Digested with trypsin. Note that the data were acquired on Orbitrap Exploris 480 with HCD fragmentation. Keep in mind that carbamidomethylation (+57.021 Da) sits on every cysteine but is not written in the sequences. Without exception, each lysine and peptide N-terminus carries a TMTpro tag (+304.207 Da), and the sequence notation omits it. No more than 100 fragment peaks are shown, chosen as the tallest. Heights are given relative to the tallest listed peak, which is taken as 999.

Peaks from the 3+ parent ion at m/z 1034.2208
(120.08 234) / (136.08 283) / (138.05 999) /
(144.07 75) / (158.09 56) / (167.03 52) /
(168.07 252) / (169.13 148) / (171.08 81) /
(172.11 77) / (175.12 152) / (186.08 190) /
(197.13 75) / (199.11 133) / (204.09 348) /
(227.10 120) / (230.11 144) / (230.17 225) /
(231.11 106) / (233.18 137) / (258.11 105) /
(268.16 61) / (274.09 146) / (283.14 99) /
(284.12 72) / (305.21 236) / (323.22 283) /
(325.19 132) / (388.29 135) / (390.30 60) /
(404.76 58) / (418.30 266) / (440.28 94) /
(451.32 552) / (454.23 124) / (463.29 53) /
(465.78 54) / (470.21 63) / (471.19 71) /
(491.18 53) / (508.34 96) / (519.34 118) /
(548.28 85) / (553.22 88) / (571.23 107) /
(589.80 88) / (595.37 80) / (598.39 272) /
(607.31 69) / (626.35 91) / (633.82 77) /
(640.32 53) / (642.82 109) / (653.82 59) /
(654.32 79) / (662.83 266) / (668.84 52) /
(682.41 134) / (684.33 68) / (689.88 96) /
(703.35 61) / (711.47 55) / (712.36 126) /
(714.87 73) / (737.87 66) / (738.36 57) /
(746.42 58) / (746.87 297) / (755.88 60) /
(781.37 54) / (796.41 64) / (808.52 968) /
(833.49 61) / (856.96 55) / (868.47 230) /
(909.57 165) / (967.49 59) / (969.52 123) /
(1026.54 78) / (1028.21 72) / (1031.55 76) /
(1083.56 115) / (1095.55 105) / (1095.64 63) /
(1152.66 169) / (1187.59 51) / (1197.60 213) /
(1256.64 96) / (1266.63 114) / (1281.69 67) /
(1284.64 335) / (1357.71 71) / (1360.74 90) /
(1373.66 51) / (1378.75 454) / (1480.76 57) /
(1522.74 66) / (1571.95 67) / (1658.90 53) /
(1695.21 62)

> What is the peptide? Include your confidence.
MDYPRQTQVSVLPEGGETPLFK - almost certain, 99%

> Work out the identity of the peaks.
y1+ at 451.32, y2+ at 598.39, y3+ at 711.47, y4+ at 808.52, y4++ at 404.76, y5+ at 909.57, y7+ at 1095.64, y8+ at 1152.66, y9+ at 1281.69, y10+ at 1378.75, y10++ at 689.88, y11++ at 746.42, b5+ at 967.49, b6+ at 1095.55, b6++ at 548.28, b8++ at 662.83, b9++ at 712.36, b10++ at 755.88, y10-H2O+ at 1360.74, b7-H2O++ at 589.80, b8-H2O++ at 653.82, b8-NH3++ at 654.32, b9-H2O++ at 703.35, b10-H2O++ at 746.87, b11-H2O++ at 796.41, parent-H2O+++ at 1028.21, int(PEG) at 284.12, int(PEGGET) at 571.23, Imm-F at 120.08, Imm-Y at 136.08, intact tag at 305.21

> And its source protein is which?
Gelsolin (GSN, Q3SX14, Bos taurus), residues 318 to 339.

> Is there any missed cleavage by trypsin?
n = 1; after R5.

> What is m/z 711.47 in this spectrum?
The signal at m/z 711.47 is annotated y3+: the last 3 residues (LFK), charge 1+.